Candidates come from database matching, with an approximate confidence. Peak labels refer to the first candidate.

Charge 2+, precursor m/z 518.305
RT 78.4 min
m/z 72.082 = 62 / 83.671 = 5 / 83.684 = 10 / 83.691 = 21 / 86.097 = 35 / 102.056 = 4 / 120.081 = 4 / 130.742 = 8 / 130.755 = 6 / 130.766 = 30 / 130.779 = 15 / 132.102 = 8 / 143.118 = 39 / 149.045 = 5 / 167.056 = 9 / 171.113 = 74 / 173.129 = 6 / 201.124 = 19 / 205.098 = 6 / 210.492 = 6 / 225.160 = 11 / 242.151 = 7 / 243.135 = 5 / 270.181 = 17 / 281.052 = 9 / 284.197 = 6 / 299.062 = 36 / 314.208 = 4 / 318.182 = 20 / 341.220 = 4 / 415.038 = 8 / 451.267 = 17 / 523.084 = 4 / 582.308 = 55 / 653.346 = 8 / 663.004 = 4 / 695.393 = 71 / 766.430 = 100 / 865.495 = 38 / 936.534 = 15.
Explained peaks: 766.430 [y6]; 171.113 [b2]; 695.393 [y5]; 72.082 [imm V]; 582.308 [y4]; 143.118 [a2]; 865.495 [y7]; 86.097 [imm L/I]; 270.181 [b3]; 451.267 [y3]; 936.534 [y8]; 132.102 [y1]; 242.151 [int. AVA]; 284.197 [int. VAL]; 341.220 [b4]
Match: VAVALMYRL
How sure: 99%
Other possibilities: -
Molecular formula: C48H82N12O11S
Calculated monoisotopic mass: 1034.5947 Da
Matched intensity: 68%
Protein match: Cytochrome b5 (CYB5A, P00167)
Residues: 121-129
Protein's organism: Homo sapiens

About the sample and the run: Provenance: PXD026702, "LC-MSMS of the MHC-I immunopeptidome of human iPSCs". Source species: Homo sapiens. Protease: none. Instrument for these spectra: Q Exactive HF.